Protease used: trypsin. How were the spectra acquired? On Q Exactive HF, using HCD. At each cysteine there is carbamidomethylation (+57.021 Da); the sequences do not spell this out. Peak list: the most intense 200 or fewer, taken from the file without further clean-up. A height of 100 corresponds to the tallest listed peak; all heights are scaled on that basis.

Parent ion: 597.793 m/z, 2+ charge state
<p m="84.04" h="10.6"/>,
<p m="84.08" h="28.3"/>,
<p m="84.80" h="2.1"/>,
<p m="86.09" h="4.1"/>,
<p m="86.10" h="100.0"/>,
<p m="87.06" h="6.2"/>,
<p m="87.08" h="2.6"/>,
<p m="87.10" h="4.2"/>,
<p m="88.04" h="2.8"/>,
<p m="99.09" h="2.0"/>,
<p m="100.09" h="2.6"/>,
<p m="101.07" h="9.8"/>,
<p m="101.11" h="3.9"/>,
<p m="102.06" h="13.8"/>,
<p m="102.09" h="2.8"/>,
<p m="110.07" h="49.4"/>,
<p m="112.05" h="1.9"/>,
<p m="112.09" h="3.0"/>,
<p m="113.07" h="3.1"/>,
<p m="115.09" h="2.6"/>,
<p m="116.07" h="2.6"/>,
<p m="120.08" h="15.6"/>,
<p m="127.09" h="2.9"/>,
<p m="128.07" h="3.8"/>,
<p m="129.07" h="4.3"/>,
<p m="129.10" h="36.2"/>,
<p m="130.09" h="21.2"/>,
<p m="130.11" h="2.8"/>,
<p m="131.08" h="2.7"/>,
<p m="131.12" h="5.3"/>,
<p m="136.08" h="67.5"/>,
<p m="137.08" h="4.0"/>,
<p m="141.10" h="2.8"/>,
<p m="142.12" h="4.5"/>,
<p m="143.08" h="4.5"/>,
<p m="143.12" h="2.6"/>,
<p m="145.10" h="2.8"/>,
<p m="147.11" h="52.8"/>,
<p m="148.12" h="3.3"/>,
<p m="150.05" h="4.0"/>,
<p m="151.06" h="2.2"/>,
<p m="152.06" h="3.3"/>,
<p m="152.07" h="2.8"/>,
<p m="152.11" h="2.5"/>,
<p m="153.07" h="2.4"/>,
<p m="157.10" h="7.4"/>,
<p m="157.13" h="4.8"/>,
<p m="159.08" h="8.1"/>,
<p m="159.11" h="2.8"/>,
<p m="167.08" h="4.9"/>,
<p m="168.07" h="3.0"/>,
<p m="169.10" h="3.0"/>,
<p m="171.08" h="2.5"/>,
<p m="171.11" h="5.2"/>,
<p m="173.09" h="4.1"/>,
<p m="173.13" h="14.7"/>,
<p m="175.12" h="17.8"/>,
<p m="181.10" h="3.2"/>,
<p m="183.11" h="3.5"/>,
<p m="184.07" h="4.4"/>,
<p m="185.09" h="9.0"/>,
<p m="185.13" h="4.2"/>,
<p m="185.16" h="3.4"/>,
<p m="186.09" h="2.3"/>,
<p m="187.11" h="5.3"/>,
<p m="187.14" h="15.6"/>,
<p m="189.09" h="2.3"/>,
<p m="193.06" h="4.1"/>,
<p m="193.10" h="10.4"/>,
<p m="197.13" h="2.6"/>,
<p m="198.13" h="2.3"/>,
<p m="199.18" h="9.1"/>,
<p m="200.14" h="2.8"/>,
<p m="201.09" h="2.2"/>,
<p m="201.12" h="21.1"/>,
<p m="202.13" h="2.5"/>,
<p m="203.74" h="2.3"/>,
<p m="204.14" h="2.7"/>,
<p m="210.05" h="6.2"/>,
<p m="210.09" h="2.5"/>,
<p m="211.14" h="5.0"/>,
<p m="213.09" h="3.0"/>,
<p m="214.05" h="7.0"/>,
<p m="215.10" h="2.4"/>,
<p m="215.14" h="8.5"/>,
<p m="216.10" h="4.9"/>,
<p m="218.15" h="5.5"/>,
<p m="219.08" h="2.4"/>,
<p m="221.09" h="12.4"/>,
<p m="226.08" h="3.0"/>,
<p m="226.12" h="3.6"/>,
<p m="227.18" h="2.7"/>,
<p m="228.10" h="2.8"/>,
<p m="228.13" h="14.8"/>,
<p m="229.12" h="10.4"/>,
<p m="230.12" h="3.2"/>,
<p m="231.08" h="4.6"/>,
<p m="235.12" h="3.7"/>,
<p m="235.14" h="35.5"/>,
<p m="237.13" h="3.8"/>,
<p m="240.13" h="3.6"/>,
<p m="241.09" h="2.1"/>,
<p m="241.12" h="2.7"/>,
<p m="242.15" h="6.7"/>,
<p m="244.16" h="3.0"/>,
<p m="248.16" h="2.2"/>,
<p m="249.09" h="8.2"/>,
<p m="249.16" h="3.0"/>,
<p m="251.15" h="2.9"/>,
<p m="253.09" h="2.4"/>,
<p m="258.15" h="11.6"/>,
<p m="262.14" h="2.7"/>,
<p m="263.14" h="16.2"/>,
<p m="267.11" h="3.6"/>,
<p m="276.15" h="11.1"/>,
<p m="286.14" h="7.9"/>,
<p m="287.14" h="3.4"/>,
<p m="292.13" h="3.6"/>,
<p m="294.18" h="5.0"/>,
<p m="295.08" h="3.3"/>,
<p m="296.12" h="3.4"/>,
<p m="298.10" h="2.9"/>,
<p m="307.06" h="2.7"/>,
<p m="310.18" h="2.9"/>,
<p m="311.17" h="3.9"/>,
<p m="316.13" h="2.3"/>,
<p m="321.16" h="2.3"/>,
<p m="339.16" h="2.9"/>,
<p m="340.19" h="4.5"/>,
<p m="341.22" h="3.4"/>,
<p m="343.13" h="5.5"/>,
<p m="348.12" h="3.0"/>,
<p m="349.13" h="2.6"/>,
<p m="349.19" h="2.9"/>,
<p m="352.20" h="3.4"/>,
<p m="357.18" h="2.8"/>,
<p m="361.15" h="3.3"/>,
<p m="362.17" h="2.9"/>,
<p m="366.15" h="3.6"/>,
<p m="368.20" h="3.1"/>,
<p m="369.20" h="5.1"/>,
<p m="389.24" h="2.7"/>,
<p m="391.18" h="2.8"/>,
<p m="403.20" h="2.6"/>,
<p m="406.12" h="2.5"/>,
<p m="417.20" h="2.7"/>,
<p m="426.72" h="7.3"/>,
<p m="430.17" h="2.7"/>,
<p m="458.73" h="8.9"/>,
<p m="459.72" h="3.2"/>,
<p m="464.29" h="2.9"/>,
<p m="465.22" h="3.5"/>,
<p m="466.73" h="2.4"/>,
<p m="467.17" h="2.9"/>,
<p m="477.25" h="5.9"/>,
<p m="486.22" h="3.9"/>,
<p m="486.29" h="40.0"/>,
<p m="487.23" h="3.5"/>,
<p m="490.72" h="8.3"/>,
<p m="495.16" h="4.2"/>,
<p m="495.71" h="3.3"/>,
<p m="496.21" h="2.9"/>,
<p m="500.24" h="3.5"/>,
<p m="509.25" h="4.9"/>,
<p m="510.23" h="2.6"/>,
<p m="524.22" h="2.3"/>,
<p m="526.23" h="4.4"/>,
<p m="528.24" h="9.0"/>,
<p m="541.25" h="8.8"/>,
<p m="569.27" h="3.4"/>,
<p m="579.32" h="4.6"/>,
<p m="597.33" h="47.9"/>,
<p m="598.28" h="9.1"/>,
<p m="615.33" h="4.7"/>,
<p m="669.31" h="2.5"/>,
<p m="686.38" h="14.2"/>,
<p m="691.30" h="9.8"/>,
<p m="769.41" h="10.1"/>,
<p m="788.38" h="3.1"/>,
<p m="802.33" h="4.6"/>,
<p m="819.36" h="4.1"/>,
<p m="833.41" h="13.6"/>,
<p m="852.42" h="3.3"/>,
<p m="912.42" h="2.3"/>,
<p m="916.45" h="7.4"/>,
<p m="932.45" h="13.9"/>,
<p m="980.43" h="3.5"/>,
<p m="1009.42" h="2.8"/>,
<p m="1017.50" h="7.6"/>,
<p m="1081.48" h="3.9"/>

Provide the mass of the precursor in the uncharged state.
Multiplying (m/z − 1.00728) by 2 gives a neutral mass of 1193.571 Da.

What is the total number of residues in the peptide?
It has 10 residues.

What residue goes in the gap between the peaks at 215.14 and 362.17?
The interval measures 147.03 and matches methionine (M) with oxidation, residue mass 147.04.

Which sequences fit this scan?
ITM[+15.9949]M[+15.9949]AEPLEK [high, 99%]

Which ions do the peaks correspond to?
mz,ion
84.04,immonium E-H2O
84.08,immonium K-NH3
86.10,immonium L/I
87.10,immonium L/I iso1
101.11,immonium K
102.06,immonium E
129.10,y1-H2O
130.09,y1-NH3
130.11,y1-H2O iso1
147.11,y1
148.12,y1 iso1
187.14,a2
197.13,b2-H2O
215.14,b2
258.15,y2-H2O
276.15,y2
340.19,int EPL
348.12,int M[+15.9949]AE
362.17,b3
389.24,y3
417.20,y7(2+)
458.73,y8-CH4SO(2+)
486.29,y4
490.72,y8(2+)
495.16,int M[+15.9949]M[+15.9949]AE
509.25,y9-CH4SO(2+)
541.25,y9(2+)
615.33,y5
686.38,y6
769.41,y7-CH4SO
833.41,y7
916.45,y8-CH4SO
980.43,y8
1017.50,y9-CH4SO
1081.48,y9

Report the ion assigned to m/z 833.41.
The ion y7 accounts for m/z 833.41: the last 7 residues (MAEPLEK), charge 1+.